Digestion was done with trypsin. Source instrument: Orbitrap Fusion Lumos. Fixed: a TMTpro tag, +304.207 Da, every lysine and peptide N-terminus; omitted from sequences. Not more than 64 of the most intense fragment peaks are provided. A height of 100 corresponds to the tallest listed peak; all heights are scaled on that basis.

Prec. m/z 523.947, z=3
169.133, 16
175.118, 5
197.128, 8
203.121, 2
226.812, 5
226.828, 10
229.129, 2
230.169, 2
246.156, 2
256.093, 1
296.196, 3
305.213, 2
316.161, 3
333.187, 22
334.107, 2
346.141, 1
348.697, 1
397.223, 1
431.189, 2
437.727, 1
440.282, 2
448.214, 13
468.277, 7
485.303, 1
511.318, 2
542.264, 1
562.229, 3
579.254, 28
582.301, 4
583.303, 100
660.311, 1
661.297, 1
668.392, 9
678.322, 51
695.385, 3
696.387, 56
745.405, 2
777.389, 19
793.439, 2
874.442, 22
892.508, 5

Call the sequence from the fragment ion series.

The precursor has m/z 523.947 and charge 3+, which gives a neutral mass of 1568.819 Da.

With water plus a proton (19.018) as the starting point, the y ladder from the C-terminus reads:
y1 175.118: +156.100 = R
y2 246.156: +71.038 = A
y3 333.187: +87.031 = S
y4 448.214: +115.027 = D
y5 579.254: +131.040 = M
y6 678.322: +99.068 = V
y7 777.389: +99.067 = V
y8 874.442: +97.053 = P
From the final y ion to the whole peptide (MH+): 695.38 = unidentified residues

b-ion series, N-terminus onward, starting at 1.007 (a proton):
b1 468.277: +467.270 = Y with the terminal +304.21
b2 583.303: +115.026 = D
b3 696.387: +113.084 = L/I
b4 793.439: +97.052 = P
b5 892.508: +99.069 = V

The peptide YDIPVVMDSAR is the match, with a theoretical mass of 1568.819 Da. Note that the steps do not separate L from I.

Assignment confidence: 0.99
Peak annotations:
b2 583.303
b3 696.387
y6 678.322
y5 579.254
y8 874.442
y3 333.187
y7 777.389
int PV-CO 169.133
y4 448.214
a3 668.392
int PV 197.128
b1 468.277
y1 175.118
b5 892.508
int PVV 296.196
y3-NH3 316.161
y5-NH3 562.229
b4 793.439
a1 440.282
y4-NH3 431.189
y2-NH3 229.129
whole tag 305.213
y2 246.156
int MDS 334.107
y8^2 437.727
int VMD 346.141
y6-H2O 660.311
int PVVMD 542.264
y6-NH3 661.297